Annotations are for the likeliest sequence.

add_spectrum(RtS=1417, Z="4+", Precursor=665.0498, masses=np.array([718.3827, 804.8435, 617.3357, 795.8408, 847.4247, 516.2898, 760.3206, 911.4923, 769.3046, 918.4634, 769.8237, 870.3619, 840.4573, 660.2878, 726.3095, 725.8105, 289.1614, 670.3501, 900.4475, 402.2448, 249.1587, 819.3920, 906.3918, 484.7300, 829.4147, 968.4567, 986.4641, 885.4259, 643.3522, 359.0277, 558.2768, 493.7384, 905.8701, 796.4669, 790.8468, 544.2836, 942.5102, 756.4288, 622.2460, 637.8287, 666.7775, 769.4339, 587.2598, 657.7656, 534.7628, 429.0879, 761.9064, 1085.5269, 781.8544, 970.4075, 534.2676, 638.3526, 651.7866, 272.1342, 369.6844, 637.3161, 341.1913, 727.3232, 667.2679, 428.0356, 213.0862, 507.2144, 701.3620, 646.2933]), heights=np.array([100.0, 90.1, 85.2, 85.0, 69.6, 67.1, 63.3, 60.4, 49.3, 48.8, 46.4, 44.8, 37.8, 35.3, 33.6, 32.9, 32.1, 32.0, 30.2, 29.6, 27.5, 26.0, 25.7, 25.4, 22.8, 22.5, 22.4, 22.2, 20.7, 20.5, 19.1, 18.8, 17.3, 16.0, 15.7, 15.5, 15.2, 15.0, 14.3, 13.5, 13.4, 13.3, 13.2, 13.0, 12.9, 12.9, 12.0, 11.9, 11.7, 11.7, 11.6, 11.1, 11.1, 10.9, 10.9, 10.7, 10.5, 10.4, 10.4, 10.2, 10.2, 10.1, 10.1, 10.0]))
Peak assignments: 249.1587 is a_2; 272.1342 is y_2-NH3; 289.1614 is y_2; 402.2448 is y_3; 516.2898 is y_4; 617.3357 is y_5; 660.2878 is b_11^2+; 701.3620 is y_6-NH3; 718.3827 is y_6; 725.8105 is b_12^2+; 726.3095 is b_12^2+ isotope; 760.3206 is b_13-H2O^2+; 795.8408 is b_14-H2O^2+; 804.8435 is b_14^2+; 829.4147 is y_7-H2O; 847.4247 is y_7; 870.3619 is b_15^2+; 900.4475 is y_8-H2O; 918.4634 is y_8; 970.4075 is b_17^2+
Rank 1: YIGHDNNRDSFMSAMAETTNINR
Posterior probability: 0.90
Modifications: none | Chemical formula: C109H169N35O39S2 | Theoretical neutral mass: 2656.1758 Da | Explained intensity: 53% | Protein: M14 peptidase-family protein (CCNA_01036, A0A0H3C6B8) | Organism: Caulobacter vibrioides | Order taken from the database: Y1-F11, S13-A14, N22-R23

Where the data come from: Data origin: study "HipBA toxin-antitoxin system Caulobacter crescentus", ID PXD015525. Sample: Caulobacter vibrioides NA1000. Digestion enzyme: trypsin. Acquisition: HCD on Q Exactive.